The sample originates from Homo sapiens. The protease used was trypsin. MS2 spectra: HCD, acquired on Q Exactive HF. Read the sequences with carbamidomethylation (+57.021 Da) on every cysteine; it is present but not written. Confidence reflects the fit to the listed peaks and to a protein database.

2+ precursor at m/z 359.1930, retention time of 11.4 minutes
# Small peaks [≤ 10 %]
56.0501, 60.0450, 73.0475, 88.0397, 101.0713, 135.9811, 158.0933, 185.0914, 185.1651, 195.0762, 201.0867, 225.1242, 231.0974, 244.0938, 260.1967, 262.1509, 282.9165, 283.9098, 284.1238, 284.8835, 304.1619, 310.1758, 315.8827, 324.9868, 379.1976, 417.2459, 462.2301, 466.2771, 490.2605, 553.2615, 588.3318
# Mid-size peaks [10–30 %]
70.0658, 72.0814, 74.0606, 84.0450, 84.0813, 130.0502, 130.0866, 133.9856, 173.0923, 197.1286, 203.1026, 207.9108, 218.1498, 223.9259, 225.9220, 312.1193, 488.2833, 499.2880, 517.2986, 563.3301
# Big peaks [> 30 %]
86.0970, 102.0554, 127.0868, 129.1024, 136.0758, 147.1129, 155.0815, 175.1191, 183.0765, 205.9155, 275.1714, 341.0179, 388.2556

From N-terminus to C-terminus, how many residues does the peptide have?
Residue count: 7.

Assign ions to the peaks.
- 147.1129: y1 +K
- 218.1498: y2 +A
- 275.1714: y3 +G
- 388.2556: y4 +L
- 517.2986: y5 +E
- 588.3318: y6 +A
- 201.0867: b2 +EA
- 129.1024: y1-H2O
- 130.0866: y1-NH3
- 499.2880: y5-H2O
- 183.0765: b2-H2O
- 312.1193: b3-H2O
- 553.2615: b6-H2O
- 102.0554: a1
- 173.0923: a2
- 84.0450: E-H2O immonium
- 84.0813: K-NH3 immonium
- 86.0970: L/I immonium

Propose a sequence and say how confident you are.
EAELGAK, 99%

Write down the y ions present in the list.
y1, y2, y3, y4, y5 and y6.

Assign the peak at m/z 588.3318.
m/z 588.3318: y6, the last 6 residues (AELGAK), charge 1+.